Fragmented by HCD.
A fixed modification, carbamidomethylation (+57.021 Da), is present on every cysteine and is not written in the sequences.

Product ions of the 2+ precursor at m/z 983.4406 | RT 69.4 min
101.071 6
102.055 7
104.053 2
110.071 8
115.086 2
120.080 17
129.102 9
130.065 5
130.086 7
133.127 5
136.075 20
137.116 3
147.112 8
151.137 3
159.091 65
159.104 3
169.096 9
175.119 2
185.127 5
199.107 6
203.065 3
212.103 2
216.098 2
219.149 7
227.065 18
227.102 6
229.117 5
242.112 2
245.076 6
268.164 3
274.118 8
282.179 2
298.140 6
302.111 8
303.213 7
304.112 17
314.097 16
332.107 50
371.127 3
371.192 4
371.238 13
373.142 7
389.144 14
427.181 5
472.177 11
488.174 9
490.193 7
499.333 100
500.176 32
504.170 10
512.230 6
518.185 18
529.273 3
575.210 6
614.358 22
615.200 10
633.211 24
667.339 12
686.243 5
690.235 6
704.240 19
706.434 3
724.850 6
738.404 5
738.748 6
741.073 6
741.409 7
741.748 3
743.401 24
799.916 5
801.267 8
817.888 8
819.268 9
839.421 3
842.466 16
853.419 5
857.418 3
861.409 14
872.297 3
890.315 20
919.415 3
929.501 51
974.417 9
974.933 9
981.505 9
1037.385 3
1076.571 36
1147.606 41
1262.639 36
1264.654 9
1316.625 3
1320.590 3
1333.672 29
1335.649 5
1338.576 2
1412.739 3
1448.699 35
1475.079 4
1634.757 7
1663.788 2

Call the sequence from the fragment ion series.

With m/z 983.4406 and charge 2+, the precursor has a neutral mass of 1964.867 Da.

Here is the y series, read from the C-terminus and starting from water plus a proton (19.018):
y1 147.112: +128.094 = K
y2 303.213: +156.101 = R
y4 499.333: +196.120 = maybe P + V; order not shown
y5 614.358: +115.025 = D
y6 743.401: +129.043 = E
y7 842.466: +99.065 = V
y8 929.501: +87.035 = S
y9 1076.571: +147.070 = F
y10 1147.606: +71.035 = A
y11 1262.639: +115.033 = D
y12 1333.672: +71.033 = A
y13 1448.699: +115.027 = D
Delta mass, final y ion to intact peptide (MH+): 517.17 = a stretch that the mass alone does not identify

b-ion ladder, read starting at the N-terminus, from a single proton (1.007):
b2 245.076: +244.069 = maybe D + E, or M(+15.99) + P; order not shown
b3 332.107: +87.031 = S
b4 518.185: +186.078 = W
b5 633.211: +115.026 = D
b6 704.240: +71.029 = A
b7 819.268: +115.028 = D
b8 890.315: +71.047 = A
b9 1037.385: +147.070 = F

From these steps alone: [244.069]SWDADAFSVED[196.120]RK.

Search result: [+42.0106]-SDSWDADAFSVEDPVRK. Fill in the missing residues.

The gap of 244.069 is [+42.0106]-SD, calculated 244.070.
The gap of 196.120 is PV, calculated 196.121.
Its calculated mass is 1964.875 Da, and the precursor gives 1964.867.

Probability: 0.99
Assigned peaks: a1 (102.06) | imm. F (120.08) | y1-H2O (129.10) | y1-NH3 (130.09) | y1 (147.11) | imm. W (159.09) | int(DS) (203.07) | b2-H2O (227.07) | int(VE) (229.12) | b2 (245.08) | int(SW) (274.12) | int(WD) (302.11) | y2 (303.21) | a3 (304.11) | b3-H2O (314.10) | b3 (332.11) | int(DSW) (389.14) | int(WDAD) (488.17) | a4 (490.19) | y4 (499.33) | b4-H2O (500.18) | int(DSWD) (504.17) | b4 (518.19) | y5 (614.36) | b5-H2O (615.20) | b5 (633.21) | y12^2+ (667.34) | b6-H2O (686.24) | b6 (704.24) | y13^2+ (724.85) | y6 (743.40) | b7-H2O (801.27) | y14^2+ (817.89) | b7 (819.27) | y7 (842.47) | y15^2+ (861.41) | b8-H2O (872.30) | b8 (890.32) | y8 (929.50) | parent-NH3^2+ (974.93) | b9 (1037.39) | y9 (1076.57) | y10 (1147.61) | y11 (1262.64) | y12-NH3 (1316.63) | y12 (1333.67) | y13 (1448.70) | y14 (1634.76)